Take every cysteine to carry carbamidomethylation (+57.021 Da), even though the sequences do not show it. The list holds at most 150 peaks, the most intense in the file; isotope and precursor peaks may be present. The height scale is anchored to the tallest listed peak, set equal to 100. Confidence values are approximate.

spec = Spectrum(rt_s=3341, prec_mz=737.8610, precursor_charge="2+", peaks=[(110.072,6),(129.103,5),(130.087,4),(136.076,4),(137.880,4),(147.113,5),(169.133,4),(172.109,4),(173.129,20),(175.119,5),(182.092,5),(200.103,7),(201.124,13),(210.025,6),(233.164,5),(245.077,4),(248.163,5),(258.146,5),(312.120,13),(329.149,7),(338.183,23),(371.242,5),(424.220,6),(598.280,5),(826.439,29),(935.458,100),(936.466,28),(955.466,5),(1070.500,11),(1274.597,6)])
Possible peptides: {"SLGFDEPTEQPVR": "very strong, 99%"}
Modifications: none | Chemical formula: C64H99N17O23 | Calculated monoisotopic mass: 1473.7100 Da | Error: -1.7 ppm | Share of listed intensity explained: 28% | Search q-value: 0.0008 | From protein: Jupiter microtubule associated homolog 1 (JPT1, Q9UK76) | Specificity: one end was not made by the enzyme | Residues the ladder does not order: S1-L2, P7-Q10, P11-V12
Peak identities:
173.129  a2
175.119  y1
201.124  b2
258.146  b3
371.242  y3
826.439  y7
955.466  y8
1070.500  y9
1274.597  y11

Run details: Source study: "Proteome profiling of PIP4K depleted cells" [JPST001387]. The sample was prepared from Homo sapiens. Sample details: strain: U2OS; material: cells. Peptides were produced with trypsin as the protease. The data come from Q Exactive.